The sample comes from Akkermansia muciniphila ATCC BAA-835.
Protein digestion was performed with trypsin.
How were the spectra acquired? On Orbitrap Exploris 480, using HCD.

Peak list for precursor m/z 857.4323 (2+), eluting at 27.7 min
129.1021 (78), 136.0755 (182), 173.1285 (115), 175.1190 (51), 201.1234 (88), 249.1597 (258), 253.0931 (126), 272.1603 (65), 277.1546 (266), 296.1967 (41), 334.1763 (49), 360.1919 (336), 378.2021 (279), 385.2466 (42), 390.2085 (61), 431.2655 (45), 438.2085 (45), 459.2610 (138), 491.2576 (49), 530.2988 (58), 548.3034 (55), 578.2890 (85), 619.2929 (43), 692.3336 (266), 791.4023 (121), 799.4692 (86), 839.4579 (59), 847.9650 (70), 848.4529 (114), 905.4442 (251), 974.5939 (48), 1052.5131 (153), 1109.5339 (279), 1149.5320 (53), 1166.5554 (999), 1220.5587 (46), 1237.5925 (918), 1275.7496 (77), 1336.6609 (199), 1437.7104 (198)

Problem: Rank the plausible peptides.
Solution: YLTVAGGFNVNSTSQR [confident, 99%]

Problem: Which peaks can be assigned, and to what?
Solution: y1+ +R (175.1190), y3+ +SQ (390.2085), y4+ +T (491.2576), y5+ +S (578.2890), y6+ +N (692.3336), y7+ +V (791.4023), y8+ +N (905.4442), y9+ +F (1052.5131), y10+ +G (1109.5339), y11+ +G (1166.5554), y12+ +A (1237.5925), y13+ +V (1336.6609), y14+ +T (1437.7104), b2+ +YL (277.1546), b3+ +T (378.2021), b5+ +VA (548.3034), y11-NH3+ (1149.5320), y12-NH3+ (1220.5587), b3-H2O+ (360.1919), b4-H2O+ (459.2610), b5-H2O+ (530.2988), a2+ (249.1597), int TV-CO (173.1285), int TV (201.1234), int TVA (272.1603), int LTVA (385.2466), imm Y (136.0755)

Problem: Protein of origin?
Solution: Verru_Chthon cassette protein A (Amuc_0172, B2ULX2), residues 1023 to 1038; it is shared, with other genes numbering 1.

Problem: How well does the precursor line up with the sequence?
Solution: The calculated m/z equals 857.4314; accordingly, the error equals +1.1 ppm.